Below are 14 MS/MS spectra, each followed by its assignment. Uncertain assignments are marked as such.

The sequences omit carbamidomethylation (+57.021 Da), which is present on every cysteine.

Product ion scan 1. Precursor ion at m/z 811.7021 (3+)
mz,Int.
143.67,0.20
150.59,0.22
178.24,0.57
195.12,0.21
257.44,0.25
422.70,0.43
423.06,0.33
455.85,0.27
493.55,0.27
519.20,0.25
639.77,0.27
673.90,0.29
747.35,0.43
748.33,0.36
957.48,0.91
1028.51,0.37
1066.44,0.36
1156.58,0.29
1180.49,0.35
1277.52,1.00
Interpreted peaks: 1066.44 y10, 1180.49 y11, 1277.52 y12, 747.35 b6, 422.70 b7++, 957.48 b8, 1028.51 b9, 1156.58 b10
Peptide matches:
  WRETSSPIAQPNN[+0.9840]DSANTSNDK: 0.25
  WRETSSPIAQPNNDSAN[+0.9840]TSNDK: 0.25
  WRETSSPIAQPN[+0.9840]NDSANTSNDK: 0.20
  WRETSSPIAQPNNDSANTSN[+0.9840]DK: 0.15
  other: 0.15
Positional isomers that this scan does not fully resolve.

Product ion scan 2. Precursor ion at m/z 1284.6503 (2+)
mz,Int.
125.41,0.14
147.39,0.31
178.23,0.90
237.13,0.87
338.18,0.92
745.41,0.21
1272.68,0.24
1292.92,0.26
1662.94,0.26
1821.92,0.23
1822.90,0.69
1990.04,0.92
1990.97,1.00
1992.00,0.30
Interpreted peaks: 1272.68 y11, 1821.92 y16, 237.13 b2, 338.18 b3, 745.41 b8
Peptide matches:
  VHTPAAPAPSYSDAELQQLNTSLR selected as M+2: 0.60
  other: 0.40

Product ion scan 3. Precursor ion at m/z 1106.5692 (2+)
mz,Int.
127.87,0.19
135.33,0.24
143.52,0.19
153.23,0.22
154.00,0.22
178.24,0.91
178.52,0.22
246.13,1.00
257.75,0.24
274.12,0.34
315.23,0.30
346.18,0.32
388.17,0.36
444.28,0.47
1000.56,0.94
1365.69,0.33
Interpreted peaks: 444.28 y4, 1000.56 y9, 1365.69 y12, 274.12 b2, 388.17 b3, 246.13 a2
Peptide matches:
  CINPTFILDHPQIMSPLSK selected as M+1: 0.90
Residues whose order the peaks leave open: C1-I2, P4-I7, L8-H10, P11-S15, P16-K19

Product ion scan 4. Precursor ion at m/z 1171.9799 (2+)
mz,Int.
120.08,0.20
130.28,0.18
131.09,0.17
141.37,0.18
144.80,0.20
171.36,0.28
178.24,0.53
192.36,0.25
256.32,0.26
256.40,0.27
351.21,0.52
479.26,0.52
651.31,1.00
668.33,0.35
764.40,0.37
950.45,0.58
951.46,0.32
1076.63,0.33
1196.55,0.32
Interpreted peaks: 351.21 y3, 479.26 y5, 651.31 y7, 764.40 y8, 950.45 y10, 1196.55 y12, 120.08 immonium F
Peptide matches:
  DNSDPSDNWDM[+15.9949]VGELGDGAFGK selected as M+1: 0.85
  DNSDPSDNW[+15.9949]DMVGELGDGAFGK selected as M+1: 0.05
Positional isomers that this scan does not fully resolve.
Residues whose order the peaks leave open: D1-D10, M11-V12, G13-E14, G16-D17, G18-A19, F20-K22

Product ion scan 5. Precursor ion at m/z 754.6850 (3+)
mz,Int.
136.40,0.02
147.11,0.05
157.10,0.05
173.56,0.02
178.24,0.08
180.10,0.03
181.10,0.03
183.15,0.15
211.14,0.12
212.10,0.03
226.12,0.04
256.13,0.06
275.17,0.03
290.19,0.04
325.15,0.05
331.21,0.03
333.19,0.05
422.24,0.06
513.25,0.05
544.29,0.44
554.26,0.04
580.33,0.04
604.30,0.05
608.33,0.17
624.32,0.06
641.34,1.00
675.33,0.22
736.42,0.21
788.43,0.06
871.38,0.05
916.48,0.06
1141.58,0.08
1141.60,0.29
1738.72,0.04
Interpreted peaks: 147.11 y1, 275.17 y2, 604.30 y5, 675.33 y6, 788.43 y7, 916.48 y8, 1141.58 y10, 256.13 b3, 871.38 b9, 325.15 b4-H2O, 157.10 a2
Peptide matches:
  SPASIEDGNM[+15.9949]TPQQIAEEAQK selected as M+2: 0.90
Residues whose order the peaks leave open: S1-A3, S4-N9, M10-T11, P12-Q13, E17-A19

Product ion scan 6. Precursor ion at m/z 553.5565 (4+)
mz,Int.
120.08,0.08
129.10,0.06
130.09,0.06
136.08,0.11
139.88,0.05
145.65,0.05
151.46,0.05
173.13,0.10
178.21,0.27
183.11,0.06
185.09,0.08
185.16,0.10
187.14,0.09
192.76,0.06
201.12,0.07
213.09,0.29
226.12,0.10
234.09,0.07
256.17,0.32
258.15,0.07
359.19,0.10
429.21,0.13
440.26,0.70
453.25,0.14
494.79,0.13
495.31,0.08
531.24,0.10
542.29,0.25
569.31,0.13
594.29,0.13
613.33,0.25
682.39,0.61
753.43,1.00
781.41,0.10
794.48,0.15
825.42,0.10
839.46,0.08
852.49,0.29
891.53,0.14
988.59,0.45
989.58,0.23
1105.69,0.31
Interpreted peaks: 359.19 y3, 794.48 y7, 891.53 y8, 988.59 y9, 494.79 y9++, 429.21 b4, 542.29 b5, 613.33 b6, 825.42 b8, 129.10 y1-H2O, 130.09 y1-NH3, 226.12 b2-H2O
Peptide matches:
  KN[+0.9840]GQLAPDPSLTPPPPKLPDK: 0.85
  other: 0.15
Residues whose order the peaks leave open: K1-Q4, P7-D8, P9-T12, P15-L18, P19-K21

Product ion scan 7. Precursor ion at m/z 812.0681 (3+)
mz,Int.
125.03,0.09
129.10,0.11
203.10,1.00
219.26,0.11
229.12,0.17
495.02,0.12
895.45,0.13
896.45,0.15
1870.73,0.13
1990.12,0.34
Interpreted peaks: 203.10 y2, 229.12 b2, 895.45 b15++
Peptide matches:
  EVVEFKPHPQHM[+15.9949]NTVVEVNPS selected as M+1: 0.55
  other: 0.45

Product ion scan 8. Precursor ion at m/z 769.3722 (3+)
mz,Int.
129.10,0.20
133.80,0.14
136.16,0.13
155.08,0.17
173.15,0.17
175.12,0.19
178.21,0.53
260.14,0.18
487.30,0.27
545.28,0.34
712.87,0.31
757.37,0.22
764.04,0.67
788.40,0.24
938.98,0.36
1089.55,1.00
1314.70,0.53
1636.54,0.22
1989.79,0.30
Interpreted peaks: 175.12 y1, 487.30 y4, 788.40 y6, 1089.55 y9, 545.28 y9++, 1314.70 y11, 155.08 internal-PG
Peptide matches:
  QATEGTCDKPKPGFWDVVNR selected as M+1: 0.90
Residues whose order the peaks leave open: Q1-K9, P10-K11, P12-F14, W15-D16, V17-N19

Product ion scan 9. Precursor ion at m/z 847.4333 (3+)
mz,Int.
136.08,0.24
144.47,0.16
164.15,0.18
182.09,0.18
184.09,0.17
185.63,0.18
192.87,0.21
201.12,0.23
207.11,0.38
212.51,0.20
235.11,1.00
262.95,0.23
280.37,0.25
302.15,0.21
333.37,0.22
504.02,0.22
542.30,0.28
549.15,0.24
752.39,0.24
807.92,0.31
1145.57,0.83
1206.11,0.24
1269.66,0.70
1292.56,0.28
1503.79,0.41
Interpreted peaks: 542.30 y5, 1269.66 y11, 1503.79 y13, 752.39 y13++, 235.11 b2, 807.92 y14-NH3++, 207.11 a2, 136.08 immonium Y
Peptide matches:
  AYMLTASAVQPHWLTQQAPAQAR selected as M+1: 0.60
  other: 0.40

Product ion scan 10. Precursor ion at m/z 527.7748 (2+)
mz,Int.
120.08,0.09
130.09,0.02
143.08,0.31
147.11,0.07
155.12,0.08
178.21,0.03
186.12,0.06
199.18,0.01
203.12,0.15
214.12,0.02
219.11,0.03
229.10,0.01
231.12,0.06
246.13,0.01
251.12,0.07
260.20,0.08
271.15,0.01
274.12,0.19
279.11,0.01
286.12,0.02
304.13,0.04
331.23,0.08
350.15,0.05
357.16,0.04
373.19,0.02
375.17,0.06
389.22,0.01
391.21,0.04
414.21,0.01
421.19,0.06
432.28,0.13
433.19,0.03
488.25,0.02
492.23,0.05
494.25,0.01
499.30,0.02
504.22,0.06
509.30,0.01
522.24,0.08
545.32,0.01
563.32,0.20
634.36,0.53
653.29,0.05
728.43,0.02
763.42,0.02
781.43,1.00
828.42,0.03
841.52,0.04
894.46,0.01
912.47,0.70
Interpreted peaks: 147.11 y1, 260.20 y2, 331.23 y3, 432.28 y4, 563.32 y5, 634.36 y6, 781.43 y7, 391.21 y7++, 912.47 y8, 143.08 b1, 274.12 b2, 421.19 b3, 492.23 b4, 130.09 y1-NH3, 545.32 y5-H2O, 763.42 y7-H2O, 894.46 y8-H2O, 246.13 a2, 219.11 internal-FA, 251.12 internal-MF-CO, 279.11 internal-MF, 286.12 internal-AMT-H2O, 304.13 internal-AMT, 350.15 internal-MFA, 375.17 internal-AMTA, 120.08 immonium F
Peptide matches:
  [+43.0058]-VMFAMTAIK: 0.80
  other: 0.20

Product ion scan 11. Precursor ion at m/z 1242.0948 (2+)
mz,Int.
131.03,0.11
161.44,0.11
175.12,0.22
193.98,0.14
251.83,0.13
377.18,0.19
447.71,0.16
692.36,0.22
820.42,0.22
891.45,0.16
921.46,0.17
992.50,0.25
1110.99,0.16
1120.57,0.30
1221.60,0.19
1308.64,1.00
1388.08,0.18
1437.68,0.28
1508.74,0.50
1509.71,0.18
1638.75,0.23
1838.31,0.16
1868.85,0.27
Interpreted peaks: 175.12 y1, 377.18 y3, 692.36 y6, 820.42 y7, 891.45 y8, 992.50 y9, 1120.57 y10, 1221.60 y11, 1308.64 y12, 1437.68 y13, 1508.74 y14
Peptide matches:
  LLATSETEEAESTQTAQTTLSDR selected as M+1: 0.99
Residues whose order the peaks leave open: L1-E9, T18-L20, S21-D22

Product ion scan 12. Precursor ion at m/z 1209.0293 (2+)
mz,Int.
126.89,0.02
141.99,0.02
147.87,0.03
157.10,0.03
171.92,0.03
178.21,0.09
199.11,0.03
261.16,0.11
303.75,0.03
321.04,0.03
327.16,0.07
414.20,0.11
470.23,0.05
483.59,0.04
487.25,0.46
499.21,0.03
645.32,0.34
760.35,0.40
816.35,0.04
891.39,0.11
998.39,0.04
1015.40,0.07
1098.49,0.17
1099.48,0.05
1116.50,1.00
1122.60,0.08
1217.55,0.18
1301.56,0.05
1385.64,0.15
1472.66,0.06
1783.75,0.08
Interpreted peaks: 261.16 y2, 487.25 y4, 645.32 y6, 760.35 y7, 891.39 y8, 1116.50 y10, 1217.55 y11, 1385.64 y13, 1472.66 y14, 414.20 b4, 816.35 b8, 1301.56 b13, 1098.49 y10-H2O, 1099.48 y10-NH3, 1015.40 b10-NH3, 157.10 a2
Peptide matches:
  SPTQSNNSESPATPQMN[+0.9840]GTPENK: 0.99
Residues whose order the peaks leave open: S1-Q4, S5-S8, P11-A12, P14-Q15, G18-T19, P20-E21, N22-K23

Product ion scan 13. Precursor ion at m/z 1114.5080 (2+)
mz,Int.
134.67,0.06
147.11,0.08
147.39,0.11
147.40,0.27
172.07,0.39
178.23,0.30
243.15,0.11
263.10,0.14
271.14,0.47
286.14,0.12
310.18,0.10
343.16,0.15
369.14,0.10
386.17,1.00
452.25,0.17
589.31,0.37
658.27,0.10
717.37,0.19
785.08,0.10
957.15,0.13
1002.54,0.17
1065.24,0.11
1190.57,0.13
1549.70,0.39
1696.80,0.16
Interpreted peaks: 147.11 y1, 310.18 y2, 452.25 y4, 589.31 y5, 717.37 y6, 1002.54 y9, 172.07 b2, 271.14 b3, 386.17 b4, 243.15 a3, 263.10 internal-DF, 286.14 internal-AVD
Peptide matches:
  [+43.0058]-GAVDFFDENGMTALQHAAYK: 0.40
  other: 0.60

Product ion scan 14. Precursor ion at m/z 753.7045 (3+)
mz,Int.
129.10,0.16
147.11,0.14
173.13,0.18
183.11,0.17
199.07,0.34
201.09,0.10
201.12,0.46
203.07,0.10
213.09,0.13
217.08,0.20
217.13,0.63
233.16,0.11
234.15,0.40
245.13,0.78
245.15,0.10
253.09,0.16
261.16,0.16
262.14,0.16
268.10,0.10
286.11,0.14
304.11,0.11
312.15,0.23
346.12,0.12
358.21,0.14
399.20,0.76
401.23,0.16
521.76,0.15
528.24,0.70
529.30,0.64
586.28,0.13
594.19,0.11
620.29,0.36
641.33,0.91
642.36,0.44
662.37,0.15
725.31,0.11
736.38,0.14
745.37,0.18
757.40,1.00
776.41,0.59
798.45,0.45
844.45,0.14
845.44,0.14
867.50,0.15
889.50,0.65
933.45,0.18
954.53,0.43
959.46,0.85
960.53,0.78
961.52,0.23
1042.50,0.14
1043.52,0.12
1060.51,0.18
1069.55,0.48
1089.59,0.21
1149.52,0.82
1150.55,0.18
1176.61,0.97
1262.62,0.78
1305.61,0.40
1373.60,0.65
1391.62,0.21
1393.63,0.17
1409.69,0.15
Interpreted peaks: 147.11 y1, 262.14 y2, 399.20 y3, 528.24 y4, 641.33 y5, 867.50 y7, 954.53 y8, 1069.55 y9, 401.23 b3, 201.12 b3++, 529.30 b4, 757.40 b6, 844.45 b7, 959.46 b8, 1060.51 b9, 1391.62 b12, 129.10 y1-H2O, 312.15 y5-H2O++, 1042.50 b9-H2O, 521.76 b9-H2O++, 586.28 b10-H2O++, 1373.60 b12-H2O, 199.07 internal-DT-H2O, 203.07 internal-DS, 217.08 internal-DT, 253.09 internal-HD, 286.11 internal-SDT-H2O, 304.11 internal-SDT, 346.12 internal-DTE
Peptide matches:
  RIMQIDSDTEDSIIIEHDK selected as M+1: 0.99
Residues whose order the peaks leave open: R1-M3, I5-D6

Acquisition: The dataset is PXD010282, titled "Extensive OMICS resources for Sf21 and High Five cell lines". The study's record names Spodoptera frugiperda and Trichoplusia ni. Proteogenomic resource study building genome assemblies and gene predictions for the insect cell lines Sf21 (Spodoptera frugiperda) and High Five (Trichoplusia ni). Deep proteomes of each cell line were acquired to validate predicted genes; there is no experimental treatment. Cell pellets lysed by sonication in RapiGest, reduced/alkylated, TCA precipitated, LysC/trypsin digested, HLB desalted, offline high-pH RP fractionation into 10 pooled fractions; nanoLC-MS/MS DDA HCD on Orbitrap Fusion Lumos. The digest was prepared with trypsin. Note that fragments of known charge are reported as if singly charged.